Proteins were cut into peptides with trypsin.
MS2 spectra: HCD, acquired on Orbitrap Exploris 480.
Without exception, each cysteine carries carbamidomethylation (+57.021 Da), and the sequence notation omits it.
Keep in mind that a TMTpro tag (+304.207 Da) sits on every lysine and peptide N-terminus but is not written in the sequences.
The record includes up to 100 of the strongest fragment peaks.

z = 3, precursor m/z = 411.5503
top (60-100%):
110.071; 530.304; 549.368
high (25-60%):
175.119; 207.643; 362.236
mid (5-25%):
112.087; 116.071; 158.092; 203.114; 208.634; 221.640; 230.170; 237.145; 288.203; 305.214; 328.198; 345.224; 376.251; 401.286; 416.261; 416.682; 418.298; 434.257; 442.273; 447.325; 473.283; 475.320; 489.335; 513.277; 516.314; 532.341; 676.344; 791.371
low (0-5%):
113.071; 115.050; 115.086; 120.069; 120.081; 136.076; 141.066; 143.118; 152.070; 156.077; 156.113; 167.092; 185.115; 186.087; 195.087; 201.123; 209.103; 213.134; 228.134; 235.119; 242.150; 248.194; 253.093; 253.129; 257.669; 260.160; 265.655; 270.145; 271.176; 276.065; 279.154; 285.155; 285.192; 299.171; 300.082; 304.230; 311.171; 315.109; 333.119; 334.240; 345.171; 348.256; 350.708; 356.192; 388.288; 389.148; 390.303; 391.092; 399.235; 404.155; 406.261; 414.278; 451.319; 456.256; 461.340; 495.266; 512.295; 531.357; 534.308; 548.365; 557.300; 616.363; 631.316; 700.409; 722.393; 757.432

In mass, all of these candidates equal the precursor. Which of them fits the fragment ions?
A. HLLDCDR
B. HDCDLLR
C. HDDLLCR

The peptide is HDCDLLR (B). Matched b and y ions: 4 for A, 11 for B and 7 for C.

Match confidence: confident
Peaks accounted for: y1 = 175.119 | y2 = 288.203 | y3 = 401.286 | y4 = 516.314 | y5 = 676.344 | y6 = 791.371 | b1 = 442.273 | b1++ = 221.640 | b2 = 557.300 | b2++ = 279.154 | b4++ = 416.682 | y1-NH3 = 158.092 | y2-NH3 = 271.176 | b2-H2O++ = 270.145 | a1 = 414.278 | int CDL = 389.148 | int DCD = 391.092 | imm(H) = 110.071 | imm(R-NH3) = 112.087 | cleaved tag = 305.214